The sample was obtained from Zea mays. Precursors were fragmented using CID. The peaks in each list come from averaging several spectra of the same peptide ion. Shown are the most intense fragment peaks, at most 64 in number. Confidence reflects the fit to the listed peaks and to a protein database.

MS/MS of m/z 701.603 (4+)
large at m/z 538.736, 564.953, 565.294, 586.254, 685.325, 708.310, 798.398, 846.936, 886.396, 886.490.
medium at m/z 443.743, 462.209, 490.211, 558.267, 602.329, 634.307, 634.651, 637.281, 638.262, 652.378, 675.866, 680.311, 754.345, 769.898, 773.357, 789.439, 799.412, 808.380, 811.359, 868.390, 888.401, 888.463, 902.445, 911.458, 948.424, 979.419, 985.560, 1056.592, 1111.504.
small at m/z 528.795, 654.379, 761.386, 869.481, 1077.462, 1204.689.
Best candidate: GHVEYVSGGPQPGGMFFAVPHGVHALR
Certainty: 99%
Calculated monoisotopic mass: 2802.3813 Da; Backbone bonds with an ion: 13 of 26; Residues whose order the peaks leave open: G1-Y5, S7-G9, P10-Q11, G14-M15, G22-R27
Fragment ions: 443.74 [y8++] | 490.21 [int PGGMF] | 528.80 [y10++] | 558.27 [a5] | 564.95 [y16+++] | 565.29 [y16+++ isotope] | 586.25 [b5] | 602.33 [y11++] | 637.28 [int PGGMFF] | 652.38 [y6] | 675.87 [y12++] | 685.33 [b6] | 754.35 [b7-H2O] | 761.39 [y14-NH3++] | 769.90 [y14++] | 789.44 [y7] | 798.40 [y15++] | 811.36 [b8-H2O] | 846.94 [y16++] | 868.39 [b9-H2O] | 869.48 [y8-NH3] | 886.40 [b9] | 886.49 [y8] | 902.45 [y17-NH3++] | 985.56 [y9] | 1056.59 [y10] | 1111.50 [b11]